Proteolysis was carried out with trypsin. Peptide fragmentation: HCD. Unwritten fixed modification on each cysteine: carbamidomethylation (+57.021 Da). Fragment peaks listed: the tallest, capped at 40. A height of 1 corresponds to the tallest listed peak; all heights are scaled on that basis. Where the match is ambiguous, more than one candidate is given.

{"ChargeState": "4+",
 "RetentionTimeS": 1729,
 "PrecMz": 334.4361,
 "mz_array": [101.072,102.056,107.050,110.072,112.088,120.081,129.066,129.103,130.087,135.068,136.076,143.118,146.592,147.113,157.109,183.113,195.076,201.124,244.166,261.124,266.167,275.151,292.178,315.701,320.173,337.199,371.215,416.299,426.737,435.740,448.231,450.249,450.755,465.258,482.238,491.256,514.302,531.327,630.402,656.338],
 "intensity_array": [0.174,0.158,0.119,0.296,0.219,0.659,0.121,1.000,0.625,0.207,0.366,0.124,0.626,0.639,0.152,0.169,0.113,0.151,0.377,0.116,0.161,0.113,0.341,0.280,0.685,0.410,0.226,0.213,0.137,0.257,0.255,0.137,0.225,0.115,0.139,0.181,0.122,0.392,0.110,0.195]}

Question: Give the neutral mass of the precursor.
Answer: Computed: 1333.715 Da. Method: (m/z − 1.00728) × 4.

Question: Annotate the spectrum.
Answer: 147.113 [y1 +K] | 416.299 [y3 +RI] | 531.327 [y4 +D] | 266.167 [y4(2+)] | 315.701 [y5(2+) +V] | 320.173 [b2 +RY] | 448.231 [b3 +Q] | 129.103 [y1-H2O] | 130.087 [y1-NH3] | 514.302 [y4-NH3] | 371.215 [y6-H2O(2+)] | 435.740 [y7-NH3(2+)] | 292.178 [a2] | 101.072 [imm Q] | 102.056 [imm E] | 112.088 [imm R-NH3] | 136.076 [imm Y]

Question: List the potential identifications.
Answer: RYQQEVDRIK (0.99)

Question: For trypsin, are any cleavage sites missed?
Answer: 2 (after R1 and R8).

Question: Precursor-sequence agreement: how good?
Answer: The calculated value is m/z 334.4348, and the resulting error is +3.8 ppm.